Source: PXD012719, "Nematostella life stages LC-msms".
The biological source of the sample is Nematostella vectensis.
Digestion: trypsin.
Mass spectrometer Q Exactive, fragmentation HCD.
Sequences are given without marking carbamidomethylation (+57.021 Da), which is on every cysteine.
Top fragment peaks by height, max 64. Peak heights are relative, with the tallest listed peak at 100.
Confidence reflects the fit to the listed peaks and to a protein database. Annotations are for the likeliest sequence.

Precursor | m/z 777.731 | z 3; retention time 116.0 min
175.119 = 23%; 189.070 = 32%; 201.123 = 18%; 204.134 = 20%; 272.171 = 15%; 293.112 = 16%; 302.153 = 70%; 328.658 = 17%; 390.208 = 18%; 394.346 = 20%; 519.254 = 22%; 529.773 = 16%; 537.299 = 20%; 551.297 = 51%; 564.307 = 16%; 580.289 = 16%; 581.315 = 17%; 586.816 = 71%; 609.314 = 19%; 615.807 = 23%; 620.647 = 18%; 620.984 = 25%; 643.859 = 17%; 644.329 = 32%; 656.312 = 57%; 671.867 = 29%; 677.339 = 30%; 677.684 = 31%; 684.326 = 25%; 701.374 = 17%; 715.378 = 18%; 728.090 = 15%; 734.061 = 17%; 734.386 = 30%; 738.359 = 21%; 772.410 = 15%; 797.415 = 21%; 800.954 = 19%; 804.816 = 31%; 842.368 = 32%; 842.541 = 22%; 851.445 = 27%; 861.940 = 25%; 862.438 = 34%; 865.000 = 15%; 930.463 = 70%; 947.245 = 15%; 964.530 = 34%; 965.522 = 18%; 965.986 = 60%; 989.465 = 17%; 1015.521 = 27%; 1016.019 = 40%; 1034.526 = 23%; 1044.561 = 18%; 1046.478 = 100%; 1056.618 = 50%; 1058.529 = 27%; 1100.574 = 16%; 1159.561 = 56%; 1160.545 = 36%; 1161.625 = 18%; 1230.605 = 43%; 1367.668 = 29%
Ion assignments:
- 175.119: y1 +R
- 390.208: y3 +QS
- 519.254: y4 +E
- 656.312: y5 +H
- 328.658: y5^2+
- 989.465: y7 +FW
- 1046.478: y8 +G
- 1159.561: y9 +L
- 580.289: y9^2+
- 1230.605: y10 +A
- 615.807: y10^2+
- 1367.668: y11 +H
- 684.326: y11^2+
- 797.415: y13^2+ +IL
- 861.940: y14^2+ +E
- 930.463: y15^2+ +H
- 965.986: y16^2+ +A
- 1015.521: y17^2+ +V
- 1100.574: y19^2+ +GI
- 189.070: b2 +MG
- 302.153: b3 +I
- 609.314: b6 +VAH
- 738.359: b7 +E
- 851.445: b8 +I
- 964.530: b9 +L
- 551.297: b10^2+ +H
- 586.816: b11^2+ +A
- 671.867: b13^2+ +LG
- 862.438: y14^2+ isotope
- 1016.019: y17^2+ isotope
Suggested sequence: MGIVAHEILHALGFWHEQSR [99%]
PTMs: none
Chemical formula: C106H159N31O27S
Matched intensity: 59%
Bonds covered: 17 of 19
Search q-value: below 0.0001
From protein: Metalloendopeptidase (NEMVEDRAFT_v1g7293, A7T4M8)
Organism: Nematostella vectensis
Precursor neutral mass: 2330.171 Da